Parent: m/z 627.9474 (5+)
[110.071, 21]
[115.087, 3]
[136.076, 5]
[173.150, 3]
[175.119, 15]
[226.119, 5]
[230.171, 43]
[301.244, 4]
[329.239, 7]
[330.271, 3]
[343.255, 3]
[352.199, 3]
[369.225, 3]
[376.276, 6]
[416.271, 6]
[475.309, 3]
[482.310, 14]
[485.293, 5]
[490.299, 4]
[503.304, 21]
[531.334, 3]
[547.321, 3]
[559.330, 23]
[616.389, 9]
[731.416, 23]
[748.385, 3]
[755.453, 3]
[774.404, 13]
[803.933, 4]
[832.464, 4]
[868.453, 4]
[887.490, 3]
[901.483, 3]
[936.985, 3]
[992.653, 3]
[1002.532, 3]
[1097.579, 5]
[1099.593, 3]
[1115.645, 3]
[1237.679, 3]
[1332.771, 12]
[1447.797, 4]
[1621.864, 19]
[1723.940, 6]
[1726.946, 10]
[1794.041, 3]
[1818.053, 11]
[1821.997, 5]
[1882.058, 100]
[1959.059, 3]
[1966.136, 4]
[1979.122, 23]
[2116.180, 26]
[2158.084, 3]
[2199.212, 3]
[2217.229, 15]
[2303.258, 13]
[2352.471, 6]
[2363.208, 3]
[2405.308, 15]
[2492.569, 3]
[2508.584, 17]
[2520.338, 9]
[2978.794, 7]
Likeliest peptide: [+229.1629]-VSSLDTSTHK[+229.1629]SSDNK[+229.1629]LEETLTR, 0.99
Chemical formula: C124[13C]12H230N33[15N]3O47
Calculated mass: 3134.7028 Da
Precursor error: -0.7 ppm
Backbone bonds with an ion: 15 of 21
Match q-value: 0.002
Source protein: ATP-dependent RNA helicase DDX50 (DDX50, Q9BQ39)
Protein positions: 111-132
Taxon: Homo sapiens
Residues the ladder does not order: N14-L16, T19-T21
Peak annotations:
ion	m/z
y1	175.119
y4	490.299
y6	748.385
y9	1332.771
y10	1447.797
y12	1621.864
y13	1979.122
y14	2116.180
y15	2217.229
y17	2405.308
y18	2520.338
b1	329.239
b2	416.271
b3	503.304
b4	616.389
b5	731.416
b6	832.464
y15-18	2199.212
b3-18	485.293
b7-18	901.483
b8-18	1002.532
a1	301.244
a3	475.309
H immonium	110.071
tag ion	230.171

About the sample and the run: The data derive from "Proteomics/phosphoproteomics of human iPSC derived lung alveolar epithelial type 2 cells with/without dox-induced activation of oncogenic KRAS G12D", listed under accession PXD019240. Organism of origin: Homo sapiens. Experimental condition: strain: iPSC line with NKX2-1 GFP and SFTPC tdTomato reporters; material: iPSC-derived alveolar epithelial type 2 cells; genotype: doxycycline-inducible KRAS G12D in AAVS1; extract: whole proteome; tmt mix: doxycycline vs vehicle. The proteins underwent trypsin digestion. MS instrument: Q Exactive HF-X. Where isotope peaks gave a fragment's charge, it was converted to its singly charged m/z.